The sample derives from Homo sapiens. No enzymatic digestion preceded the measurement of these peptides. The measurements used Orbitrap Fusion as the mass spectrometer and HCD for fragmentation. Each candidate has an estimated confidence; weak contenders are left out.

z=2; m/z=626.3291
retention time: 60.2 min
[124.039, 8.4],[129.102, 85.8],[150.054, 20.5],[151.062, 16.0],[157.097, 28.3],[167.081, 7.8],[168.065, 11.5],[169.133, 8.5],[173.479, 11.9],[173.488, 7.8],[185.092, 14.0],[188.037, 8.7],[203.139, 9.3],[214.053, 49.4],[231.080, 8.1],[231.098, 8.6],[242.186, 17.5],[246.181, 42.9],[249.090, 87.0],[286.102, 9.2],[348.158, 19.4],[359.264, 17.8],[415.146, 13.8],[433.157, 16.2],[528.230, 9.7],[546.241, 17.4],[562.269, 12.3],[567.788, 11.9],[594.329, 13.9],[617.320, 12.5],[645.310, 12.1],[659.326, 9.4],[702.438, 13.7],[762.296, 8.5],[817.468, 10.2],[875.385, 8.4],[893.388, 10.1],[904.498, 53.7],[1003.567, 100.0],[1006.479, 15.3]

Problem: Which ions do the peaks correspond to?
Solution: 246.181 [y(2) +KV], 359.264 [y(3) +L], 702.438 [y(6) +TEI], 817.468 [y(7) +D], 904.498 [y(8) +S], 1003.567 [y(9) +V], 249.090 [b(2) +TM[+15.9949]], 348.158 [b(3) +V], 893.388 [b(8)], 1006.479 [b(9) +L], 567.788 [b(10) 2+ +K], 185.092 [b(2)-CH4SO], 231.080 [b(2)-H2O], 762.296 [b(7)-H2O], 875.385 [b(8)-H2O], 594.329 [precursor-CH4SO 2+], 617.320 [precursor-H2O 2+], 231.098 [int TE], 242.186 [int LK], 433.157 [int SDTE]

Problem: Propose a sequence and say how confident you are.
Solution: TM[+15.9949]VSDTEILKV 99%

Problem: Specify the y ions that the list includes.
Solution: y2, y3, y6, y7, y8 and y9.

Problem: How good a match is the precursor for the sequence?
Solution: Expected m/z 626.3287; deviation +0.7 ppm.

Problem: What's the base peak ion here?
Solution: That's y(9) at m/z 1003.567, in other words the last 9 residues (VSDTEILKV), charge 1+.

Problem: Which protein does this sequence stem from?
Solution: Constitutive coactivator of peroxisome proliferator-activated receptor gamma (FAM120B, Q96EK7), residues 569 to 579.